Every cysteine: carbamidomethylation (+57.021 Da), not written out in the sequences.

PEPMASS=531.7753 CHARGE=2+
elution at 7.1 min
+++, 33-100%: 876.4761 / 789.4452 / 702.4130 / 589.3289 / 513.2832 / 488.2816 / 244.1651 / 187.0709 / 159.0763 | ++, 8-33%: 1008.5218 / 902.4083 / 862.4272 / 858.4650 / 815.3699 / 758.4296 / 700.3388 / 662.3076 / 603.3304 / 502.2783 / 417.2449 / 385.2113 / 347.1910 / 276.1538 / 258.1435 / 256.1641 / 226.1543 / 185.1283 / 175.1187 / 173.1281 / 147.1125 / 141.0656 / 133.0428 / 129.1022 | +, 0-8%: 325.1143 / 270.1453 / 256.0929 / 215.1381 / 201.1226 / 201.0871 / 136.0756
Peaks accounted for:
y1 +R 175.1187
y3 +LE 417.2449
y4 +A 488.2816
y5 +T 589.3289
y6 +L 702.4130
y7 +S 789.4452
y8 +S 876.4761
b2 +GE 187.0709
y8-H2O 858.4650
b3-H2O 256.0929
a2 159.0763
int. SL-CO 173.1281
int. AL 185.1283
int. SL 201.1226
int. LT 215.1381
Possible peptides:
- GESSLTALER, probability 99%
PTMs: none; Calculated monoisotopic mass: 1061.5353 Da; Error: +0.7 ppm; Matched intensity: 54%; Backbone bonds with an ion: 7 of 9; Precursor neutral mass: 1061.536 Da

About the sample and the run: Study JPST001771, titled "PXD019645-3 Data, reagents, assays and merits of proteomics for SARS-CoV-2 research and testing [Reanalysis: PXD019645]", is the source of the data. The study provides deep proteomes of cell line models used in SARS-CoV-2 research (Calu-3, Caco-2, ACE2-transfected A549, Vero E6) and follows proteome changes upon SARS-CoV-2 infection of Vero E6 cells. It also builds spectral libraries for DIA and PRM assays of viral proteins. The sample: material: cells. The sample was digested using trypsin. Data acquired on Orbitrap Fusion Lumos.